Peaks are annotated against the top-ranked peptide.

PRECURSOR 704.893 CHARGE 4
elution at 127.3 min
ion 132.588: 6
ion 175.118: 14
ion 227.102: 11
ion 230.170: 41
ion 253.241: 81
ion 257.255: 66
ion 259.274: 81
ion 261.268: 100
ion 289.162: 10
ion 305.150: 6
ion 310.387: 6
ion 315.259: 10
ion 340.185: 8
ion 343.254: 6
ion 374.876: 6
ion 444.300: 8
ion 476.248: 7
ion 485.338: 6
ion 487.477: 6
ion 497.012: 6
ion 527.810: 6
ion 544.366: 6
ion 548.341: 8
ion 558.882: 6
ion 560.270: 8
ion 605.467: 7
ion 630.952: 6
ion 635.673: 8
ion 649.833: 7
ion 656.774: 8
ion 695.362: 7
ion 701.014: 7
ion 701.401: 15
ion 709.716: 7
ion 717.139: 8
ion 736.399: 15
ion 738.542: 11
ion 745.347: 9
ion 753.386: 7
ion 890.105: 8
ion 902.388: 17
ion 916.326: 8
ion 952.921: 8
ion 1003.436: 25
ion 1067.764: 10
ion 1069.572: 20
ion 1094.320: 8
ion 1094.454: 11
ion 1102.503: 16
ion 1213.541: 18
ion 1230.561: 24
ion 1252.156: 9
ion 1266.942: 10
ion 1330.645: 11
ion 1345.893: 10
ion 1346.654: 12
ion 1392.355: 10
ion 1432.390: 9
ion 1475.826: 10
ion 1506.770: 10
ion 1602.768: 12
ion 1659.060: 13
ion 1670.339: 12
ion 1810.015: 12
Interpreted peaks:
175.118  y1
230.170  cleaved tag
289.162  y2
315.259  a1
343.254  b1
444.300  b2
544.366  a3
560.270  y9(2+)
701.401  b4
902.388  y7-NH3
1003.436  y8-NH3
1102.503  y9-NH3
1230.561  y10-NH3
1346.654  y11
Assignment: [TMT6plex]-LTQEK[TMT6plex]GELIVQVTDTERENR
How sure: 90%
Monoisotopic mass: 2815.5445 Da; Cleavages seen: 7 of 19; From protein: Rootletin (MGAL_10B030738, A0A8B6DTX0); Taxon: Mytilus galloprovincialis; Order not shown by the fragments: Q3-E4, K5-I9, V10-Q11, V12-E18

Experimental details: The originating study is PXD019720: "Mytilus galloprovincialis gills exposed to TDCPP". Organism(s): Mytilus galloprovincialis. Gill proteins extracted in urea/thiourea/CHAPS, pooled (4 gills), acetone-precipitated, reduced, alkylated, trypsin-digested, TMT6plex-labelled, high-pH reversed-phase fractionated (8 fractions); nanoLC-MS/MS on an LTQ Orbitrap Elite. Sample details: run type: fraction series; material: gills; mixed conditions: control, solvent control (acetone) and TDCPP 10 µg/L at 7 and 28 days; extract: high pH reversed-phase peptide fraction; fraction: fraction 5. Protease for the digest: trypsin. The instrument used was LTQ Orbitrap Elite.